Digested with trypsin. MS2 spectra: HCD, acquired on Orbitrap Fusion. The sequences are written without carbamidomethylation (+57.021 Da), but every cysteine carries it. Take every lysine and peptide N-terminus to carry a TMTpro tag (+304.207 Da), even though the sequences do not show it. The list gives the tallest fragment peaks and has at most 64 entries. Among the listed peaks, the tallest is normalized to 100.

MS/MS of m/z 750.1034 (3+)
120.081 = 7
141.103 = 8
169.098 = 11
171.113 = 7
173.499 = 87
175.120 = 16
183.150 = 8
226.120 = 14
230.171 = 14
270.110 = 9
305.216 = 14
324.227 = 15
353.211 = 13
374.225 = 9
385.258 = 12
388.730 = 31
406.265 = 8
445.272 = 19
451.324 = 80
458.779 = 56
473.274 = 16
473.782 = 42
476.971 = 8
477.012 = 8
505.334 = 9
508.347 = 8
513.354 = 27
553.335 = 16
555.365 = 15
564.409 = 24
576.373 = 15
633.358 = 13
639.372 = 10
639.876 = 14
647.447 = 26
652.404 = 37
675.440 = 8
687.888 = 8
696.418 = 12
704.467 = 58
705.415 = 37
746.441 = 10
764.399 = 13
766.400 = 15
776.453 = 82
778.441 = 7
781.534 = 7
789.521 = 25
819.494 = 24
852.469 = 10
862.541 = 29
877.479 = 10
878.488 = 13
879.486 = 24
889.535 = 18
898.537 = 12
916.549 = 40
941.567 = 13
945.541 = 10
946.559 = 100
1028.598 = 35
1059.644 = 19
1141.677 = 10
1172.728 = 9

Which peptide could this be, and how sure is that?
TVAEALGILCPN(deam)GPVK
P(correct): 0.99

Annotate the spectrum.
b7 (946.559), b5 (776.453), y1 (451.324), y4 (704.467), y6^2 (458.779), y6 (916.549), b4 (705.415), y3 (647.447), y5 (819.494), b8 (1059.644), b6 (889.535), b3 (576.373), y3^2 (324.227), intact tag (305.216), b9 (1172.728), int(PN(deam)G) (270.110), b2 (505.334), b1 (406.265), int(VA) (171.113)

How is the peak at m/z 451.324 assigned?
m/z 451.324: y1, the last residue (K), charge 1+.

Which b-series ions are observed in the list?
b1, b2, b3, b4, b5, b6, b7, b8 and b9.

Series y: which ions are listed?
y1, y3, y4, y5 and y6.